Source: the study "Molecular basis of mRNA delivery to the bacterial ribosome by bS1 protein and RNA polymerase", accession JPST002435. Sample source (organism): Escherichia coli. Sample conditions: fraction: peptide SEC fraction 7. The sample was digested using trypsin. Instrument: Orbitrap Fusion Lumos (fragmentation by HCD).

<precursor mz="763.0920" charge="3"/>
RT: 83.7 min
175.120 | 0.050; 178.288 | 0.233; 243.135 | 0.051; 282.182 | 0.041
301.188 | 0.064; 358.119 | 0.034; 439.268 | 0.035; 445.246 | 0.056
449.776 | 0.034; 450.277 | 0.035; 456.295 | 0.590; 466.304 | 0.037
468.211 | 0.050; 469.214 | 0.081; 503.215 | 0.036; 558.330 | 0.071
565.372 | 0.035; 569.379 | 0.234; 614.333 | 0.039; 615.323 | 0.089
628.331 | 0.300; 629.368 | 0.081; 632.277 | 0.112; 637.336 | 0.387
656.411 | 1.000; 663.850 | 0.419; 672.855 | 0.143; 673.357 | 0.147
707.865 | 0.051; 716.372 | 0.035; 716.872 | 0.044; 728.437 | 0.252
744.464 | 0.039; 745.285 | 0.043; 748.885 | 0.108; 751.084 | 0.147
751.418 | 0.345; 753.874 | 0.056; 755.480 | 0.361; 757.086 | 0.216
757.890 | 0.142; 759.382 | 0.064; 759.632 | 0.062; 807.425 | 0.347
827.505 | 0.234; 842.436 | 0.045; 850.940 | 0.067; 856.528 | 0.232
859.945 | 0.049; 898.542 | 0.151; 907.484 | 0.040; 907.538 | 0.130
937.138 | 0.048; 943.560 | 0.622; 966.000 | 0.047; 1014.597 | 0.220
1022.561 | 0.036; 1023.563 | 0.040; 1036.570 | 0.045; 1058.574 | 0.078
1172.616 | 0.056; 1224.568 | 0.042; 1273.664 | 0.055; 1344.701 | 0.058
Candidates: {"YPLALAVVAC(cam)NTASTVSLPALR": "confident"}
PTMs: carbamidomethylation on C10; Calculated mass: 2286.2406 Da; Explained intensity: 52%; Bond coverage: 16 of 21; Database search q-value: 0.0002; Order not fixed by the main ion series: Y1-A4, P19-L21
Fragment ions: y1 175.12, PLA internal 282.18, y4-NH3 439.27, b4 445.25, y4 456.30, PLALA internal 466.30, b5 558.33, PLALAV internal 565.37, y5 569.38, b6 629.37, y6 656.41, b7 728.44, y7 755.48, precursor-H2O³⁺ 757.09, b8 827.51, y8 856.53, b9 898.54, y9 943.56, y10 1014.60, b10 1058.57, b11 1172.62, b12 1273.66, b13 1344.70